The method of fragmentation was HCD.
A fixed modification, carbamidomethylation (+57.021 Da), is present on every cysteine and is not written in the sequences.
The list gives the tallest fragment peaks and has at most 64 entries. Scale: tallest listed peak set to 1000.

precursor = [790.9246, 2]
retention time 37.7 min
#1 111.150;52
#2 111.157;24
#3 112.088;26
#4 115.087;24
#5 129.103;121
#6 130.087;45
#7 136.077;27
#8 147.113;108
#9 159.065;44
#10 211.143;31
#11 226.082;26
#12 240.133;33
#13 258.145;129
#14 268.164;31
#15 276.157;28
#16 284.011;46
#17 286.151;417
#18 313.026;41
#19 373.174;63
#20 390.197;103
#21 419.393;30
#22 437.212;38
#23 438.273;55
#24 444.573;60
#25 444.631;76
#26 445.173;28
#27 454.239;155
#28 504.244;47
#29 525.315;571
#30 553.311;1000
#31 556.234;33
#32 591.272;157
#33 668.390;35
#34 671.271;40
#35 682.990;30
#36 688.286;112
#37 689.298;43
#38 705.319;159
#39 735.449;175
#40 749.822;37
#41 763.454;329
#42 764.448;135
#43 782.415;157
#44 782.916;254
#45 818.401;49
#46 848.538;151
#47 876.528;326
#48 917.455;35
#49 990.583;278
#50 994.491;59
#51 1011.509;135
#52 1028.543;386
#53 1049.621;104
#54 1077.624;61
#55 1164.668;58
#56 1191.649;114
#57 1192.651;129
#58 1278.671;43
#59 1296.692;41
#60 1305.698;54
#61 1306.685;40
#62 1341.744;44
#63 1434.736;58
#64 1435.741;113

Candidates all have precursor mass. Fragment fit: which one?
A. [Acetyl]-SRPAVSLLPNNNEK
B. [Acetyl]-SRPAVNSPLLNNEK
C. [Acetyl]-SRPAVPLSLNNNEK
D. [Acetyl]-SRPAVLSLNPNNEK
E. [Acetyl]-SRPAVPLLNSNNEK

Answer: E ([Acetyl]-SRPAVPLLNSNNEK).

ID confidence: very high
What each peak is:
ion	m/z
imm R-NH3	112.088
y1-H2O	129.103
y1-NH3	130.087
y1	147.113
internal PL	211.143
y2-H2O	258.145
internal PAV	268.164
y2	276.157
b2	286.151
y3-NH3	373.174
y3	390.197
b4-NH3	437.212
internal PLLN	438.273
b4	454.239
y4	504.244
a5	525.315
b5	553.311
y5	591.272
y6-NH3	688.286
y6	705.319
a7	735.449
b7	763.454
precursor-NH3^2+	782.415
precursor-NH3^2+ 13C	782.916
y7	818.401
a8	848.538
b8	876.528
b9	990.583
y9-NH3	1011.509
y9	1028.543
b10	1077.624
b11	1191.649
b11 13C	1192.651
y12-NH3	1278.671
b12	1305.698
b13	1434.736